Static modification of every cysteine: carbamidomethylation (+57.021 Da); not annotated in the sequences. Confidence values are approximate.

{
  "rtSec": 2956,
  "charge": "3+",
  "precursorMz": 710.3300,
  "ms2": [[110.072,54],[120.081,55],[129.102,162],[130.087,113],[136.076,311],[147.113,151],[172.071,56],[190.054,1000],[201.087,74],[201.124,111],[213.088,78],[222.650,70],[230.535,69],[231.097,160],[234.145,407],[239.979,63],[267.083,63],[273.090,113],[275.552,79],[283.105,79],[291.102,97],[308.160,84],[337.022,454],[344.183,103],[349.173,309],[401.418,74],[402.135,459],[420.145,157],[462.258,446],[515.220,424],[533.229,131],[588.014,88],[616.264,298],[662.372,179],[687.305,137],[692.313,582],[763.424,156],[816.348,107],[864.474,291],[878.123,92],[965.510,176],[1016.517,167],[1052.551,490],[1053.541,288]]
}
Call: (+43.01)-M(+15.99)TEITAEGNASTTTTVIDSK (90%)
Elemental formula: C85H145N23O38S | Matched intensity: 33% | Stretches of unproven order: M1-A10, T15-V16
Marked peaks:
129.10  y1-H2O+
130.09  y1-NH3+
147.11  y1+
234.15  y2+
344.18  internal TEI
349.17  y3+
462.26  y4+
662.37  y6+
763.42  y7+
864.47  y8+
965.51  y9+
1052.55  y10+

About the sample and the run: The analysed material came from Homo sapiens. The peptides come from proteins digested with trypsin. Fragmentation technique: HCD.